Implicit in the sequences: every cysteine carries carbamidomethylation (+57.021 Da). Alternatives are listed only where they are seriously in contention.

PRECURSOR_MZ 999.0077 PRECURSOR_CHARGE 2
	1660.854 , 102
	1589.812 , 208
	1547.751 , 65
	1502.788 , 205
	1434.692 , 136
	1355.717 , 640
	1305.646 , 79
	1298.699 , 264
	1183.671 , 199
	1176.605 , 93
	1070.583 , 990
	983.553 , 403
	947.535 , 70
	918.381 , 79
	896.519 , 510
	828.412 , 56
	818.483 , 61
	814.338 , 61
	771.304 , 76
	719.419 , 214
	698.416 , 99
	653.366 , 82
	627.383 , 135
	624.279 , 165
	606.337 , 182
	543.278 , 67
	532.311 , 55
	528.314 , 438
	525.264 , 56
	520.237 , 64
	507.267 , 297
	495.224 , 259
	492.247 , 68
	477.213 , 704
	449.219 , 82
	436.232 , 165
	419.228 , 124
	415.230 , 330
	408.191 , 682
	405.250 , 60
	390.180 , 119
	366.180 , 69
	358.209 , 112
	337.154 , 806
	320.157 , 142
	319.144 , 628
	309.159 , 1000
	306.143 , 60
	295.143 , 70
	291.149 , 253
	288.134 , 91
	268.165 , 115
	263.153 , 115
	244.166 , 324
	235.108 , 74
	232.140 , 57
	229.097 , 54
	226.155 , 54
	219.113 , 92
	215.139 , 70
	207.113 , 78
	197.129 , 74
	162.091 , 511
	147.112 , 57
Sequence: unidentified
Observed mass: 1996.001 Da

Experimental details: Taxonomy: Taeniopygia guttata. The study characterises the germline-restricted chromosome (GRC) of the zebra finch and tests whether GRC-linked gene paralogs are translated. Testes from seven males and ovaries from two females were analysed by gel-fractionated shotgun proteomics, searching for peptides specific to GRC-linked versus autosomal paralogs. Conditions of this sample: run type: fraction series; extract: RIPA buffer protein extract, SDS-PAGE in-gel tryptic digest. The proteins underwent trypsin digestion. The fragmentation method was HCD, and the measurements were made on Q Exactive.